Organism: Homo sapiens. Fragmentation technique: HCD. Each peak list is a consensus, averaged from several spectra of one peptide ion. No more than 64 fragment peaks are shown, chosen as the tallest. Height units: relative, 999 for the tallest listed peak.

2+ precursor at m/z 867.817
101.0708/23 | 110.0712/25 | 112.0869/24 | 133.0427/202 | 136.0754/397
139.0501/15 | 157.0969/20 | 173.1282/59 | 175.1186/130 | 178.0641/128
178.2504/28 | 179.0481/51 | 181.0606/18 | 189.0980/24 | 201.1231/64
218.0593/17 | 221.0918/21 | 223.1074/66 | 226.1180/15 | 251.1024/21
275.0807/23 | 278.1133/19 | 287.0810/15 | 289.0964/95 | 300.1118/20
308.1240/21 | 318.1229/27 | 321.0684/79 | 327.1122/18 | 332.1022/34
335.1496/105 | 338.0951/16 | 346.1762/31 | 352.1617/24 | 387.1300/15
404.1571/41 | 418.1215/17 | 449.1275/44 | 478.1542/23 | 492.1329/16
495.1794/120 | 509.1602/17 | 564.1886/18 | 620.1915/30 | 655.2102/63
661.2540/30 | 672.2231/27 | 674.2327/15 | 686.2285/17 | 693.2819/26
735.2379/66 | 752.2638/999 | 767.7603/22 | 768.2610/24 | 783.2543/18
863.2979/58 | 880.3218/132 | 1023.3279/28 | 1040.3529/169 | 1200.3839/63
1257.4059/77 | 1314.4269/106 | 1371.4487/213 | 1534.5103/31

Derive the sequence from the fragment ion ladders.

In neutral form, the 2+ precursor at m/z 867.817 has a mass of 1733.619 Da.

Beginning at water plus a proton (19.018), read the y ions from the C-terminus:
y1 175.1186: +156.1008 = R
y? 335.1496: +160.0310 = a mass that would fit C + G
y? 495.1794: +160.0298 = a mass that would fit C + G
y? 655.2102: +160.0308 = a mass that would fit C + G
y? 752.2638: +97.0536 = P
y? 880.3218: +128.0580 = Q
y? 1040.3529: +160.0311 = a mass that would fit C + G
y? 1200.3839: +160.0310 = a mass that would fit C + G
y? 1257.4059: +57.0220 = G
y? 1314.4269: +57.0210 = G
y? 1371.4487: +57.0218 = G
y? 1534.5103: +163.0616 = Y
Step from the final y ion to the whole peptide (MH+): 200.12 = a mass that would fit L/I + S, or T + V

Result: <200.12>YGGG<160.0310><160.0311>QP<160.0308><160.0298><160.0310>R, incomplete where a mass is shown.

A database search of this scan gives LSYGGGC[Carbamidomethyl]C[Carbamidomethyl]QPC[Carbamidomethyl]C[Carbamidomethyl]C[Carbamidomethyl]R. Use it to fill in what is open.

LS weighs 200.116, for the gap of 200.12.
C[Carbamidomethyl] weighs 160.031, for the gap of 160.0310.
C[Carbamidomethyl] weighs 160.031, for the gap of 160.0311.
C[Carbamidomethyl] weighs 160.031, for the gap of 160.0308.
C[Carbamidomethyl] weighs 160.031, for the gap of 160.0298.
C[Carbamidomethyl] weighs 160.031, for the gap of 160.0310.
Total: 1733.620 Da calculated, 1733.619 Da from the precursor.

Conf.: very strong
Fragment annotation: 101.0708 (imm(Q)) | 112.0869 (imm(R-NH3)) | 133.0427 (imm(C(cam))) | 136.0754 (imm(Y)) | 173.1282 (a2+) | 175.1186 (y1+) | 201.1231 (b2+) | 218.0593 (int(GC[Carbamidomethyl])) | 221.0918 (int(YG)) | 223.1074 (int(SY-CO)) | 226.1180 (int(QP)) | 251.1024 (int(SY)) | 275.0807 (int(GGC[Carbamidomethyl])) | 278.1133 (int(YGG)) | 289.0964 (int(C[Carbamidomethyl]Q)) | 308.1240 (int(SYG)) | 318.1229 (y2-NH3+) | 321.0684 (int(C[Carbamidomethyl]C[Carbamidomethyl])) | 332.1022 (int(GGGC[Carbamidomethyl])) | 335.1496 (y2+) | 346.1762 (b3-H2O+) | 418.1215 (int(PC[Carbamidomethyl]C[Carbamidomethyl])) | 449.1275 (int(C[Carbamidomethyl]C[Carbamidomethyl]Q)) | 478.1542 (y3-NH3+) | 495.1794 (y3+) | 655.2102 (y4+) | 686.2285 (y11++) | 735.2379 (y5-NH3+) | 752.2638 (y5+) | 767.7603 (y12++) | 768.2610 (y12++ isotope) | 863.2979 (y6-NH3+) | 880.3218 (y6+) | 1023.3279 (y7-NH3+) | 1040.3529 (y7+) | 1200.3839 (y8+) | 1257.4059 (y9+) | 1314.4269 (y10+) | 1371.4487 (y11+) | 1534.5103 (y12+)